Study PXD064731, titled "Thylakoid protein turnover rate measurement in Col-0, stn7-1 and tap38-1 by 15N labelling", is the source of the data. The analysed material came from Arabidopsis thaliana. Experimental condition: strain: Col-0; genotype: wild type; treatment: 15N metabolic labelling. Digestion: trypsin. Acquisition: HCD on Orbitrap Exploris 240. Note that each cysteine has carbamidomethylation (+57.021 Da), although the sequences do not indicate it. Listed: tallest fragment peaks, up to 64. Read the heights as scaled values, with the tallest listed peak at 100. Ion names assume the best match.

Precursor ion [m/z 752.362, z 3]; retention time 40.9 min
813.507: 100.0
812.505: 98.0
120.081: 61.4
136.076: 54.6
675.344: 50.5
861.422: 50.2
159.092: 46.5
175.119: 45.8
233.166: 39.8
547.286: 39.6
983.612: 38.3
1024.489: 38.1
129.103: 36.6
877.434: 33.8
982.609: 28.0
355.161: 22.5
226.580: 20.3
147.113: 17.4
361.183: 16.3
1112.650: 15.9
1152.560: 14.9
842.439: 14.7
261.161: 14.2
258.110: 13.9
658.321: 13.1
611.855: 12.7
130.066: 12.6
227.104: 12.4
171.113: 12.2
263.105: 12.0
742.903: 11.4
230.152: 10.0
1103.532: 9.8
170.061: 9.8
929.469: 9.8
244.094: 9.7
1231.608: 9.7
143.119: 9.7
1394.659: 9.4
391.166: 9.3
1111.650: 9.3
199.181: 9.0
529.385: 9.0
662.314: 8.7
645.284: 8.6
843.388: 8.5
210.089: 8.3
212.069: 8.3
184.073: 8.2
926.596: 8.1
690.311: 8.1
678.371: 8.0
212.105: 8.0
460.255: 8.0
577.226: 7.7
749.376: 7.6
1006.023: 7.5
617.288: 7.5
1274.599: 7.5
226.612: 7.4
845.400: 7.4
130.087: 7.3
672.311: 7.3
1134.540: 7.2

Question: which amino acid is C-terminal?
Residue: arginine (R).

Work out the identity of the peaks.
175.119 -> y1 +R | 361.183 -> y3 +GE | 460.255 -> y4 +V | 547.286 -> y5 +S | 675.344 -> y6 +Q | 861.422 -> y7 +W | 1024.489 -> y8 +Y | 1152.560 -> y9 +Q | 261.161 -> b2 +FI | 877.434 -> b7 | 1103.532 -> b9 +PE | 1394.659 -> b11 +QY | 658.321 -> y6-17 | 1134.540 -> y9-18 | 233.166 -> a2 | 227.104 -> internal-EP | 230.152 -> internal-TK | 258.110 -> internal-EQ | 355.161 -> internal-PEQ | 120.081 -> imm(F) | 136.076 -> imm(Y) | 159.092 -> imm(W)

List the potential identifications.
FITKEEEPEQYWQSVGER - very high
Probable co-eluting peptide: FDQEGLPADLIKR [z=2] - 263.105 -> b2 | 391.166 -> b3 | 529.385 -> y4 | 577.226 -> b5 | 690.311 -> b6 | 812.505 -> y7 | 982.609 -> y9 | 1111.650 -> y10